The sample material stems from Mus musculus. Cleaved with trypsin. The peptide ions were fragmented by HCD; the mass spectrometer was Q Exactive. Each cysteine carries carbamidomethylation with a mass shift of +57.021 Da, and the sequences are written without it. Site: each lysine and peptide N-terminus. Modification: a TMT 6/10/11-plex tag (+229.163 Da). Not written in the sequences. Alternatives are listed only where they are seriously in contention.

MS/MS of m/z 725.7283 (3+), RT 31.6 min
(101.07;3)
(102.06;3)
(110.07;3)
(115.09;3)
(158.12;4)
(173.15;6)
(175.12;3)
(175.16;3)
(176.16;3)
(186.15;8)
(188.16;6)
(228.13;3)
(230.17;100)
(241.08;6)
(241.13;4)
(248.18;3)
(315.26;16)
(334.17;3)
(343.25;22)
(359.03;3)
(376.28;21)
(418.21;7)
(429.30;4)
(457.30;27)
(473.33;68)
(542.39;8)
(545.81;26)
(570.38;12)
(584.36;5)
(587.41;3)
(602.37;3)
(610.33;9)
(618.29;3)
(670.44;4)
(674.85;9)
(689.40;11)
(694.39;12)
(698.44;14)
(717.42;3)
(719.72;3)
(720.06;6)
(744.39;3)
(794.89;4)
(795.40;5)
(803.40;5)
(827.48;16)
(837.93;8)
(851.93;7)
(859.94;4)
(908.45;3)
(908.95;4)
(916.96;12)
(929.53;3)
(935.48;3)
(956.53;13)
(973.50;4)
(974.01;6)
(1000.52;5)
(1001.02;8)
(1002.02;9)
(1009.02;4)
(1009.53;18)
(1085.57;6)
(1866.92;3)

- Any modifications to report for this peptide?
  Nope.

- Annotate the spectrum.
  376.28 y1 +K; 473.33 y2 +P; 602.37 y3 +E; 689.40 y4 +S; 545.81 y8 2+; 610.33 y9 2+ +E; 674.85 y10 2+ +E; 803.40 y12 2+ +QE; 859.94 y13 2+ +L; 916.96 y14 2+ +N; 343.25 b1 +L; 457.30 b2 +N; 570.38 b3 +L; 698.44 b4 +Q; 827.48 b5 +E; 956.53 b6 +E; 1085.57 b7 +E; 851.93 b13 2+; 584.36 y3-H2O; 929.53 y6-NH3; 794.89 y12-NH3 2+; 908.45 y14-NH3 2+; 315.26 a1; 429.30 a2; 542.39 a3; 670.44 a4; 719.72 p-H2O 3+; 720.06 p-NH3 3+; 228.13 int NL; 101.07 Imm-Q; 102.06 Imm-E; 230.17 tag ion; 795.40 y12-NH3 2+ isotope; 908.95 y14-NH3 2+ isotope

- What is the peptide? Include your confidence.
  LNLQEEEGSTRSEPK 99%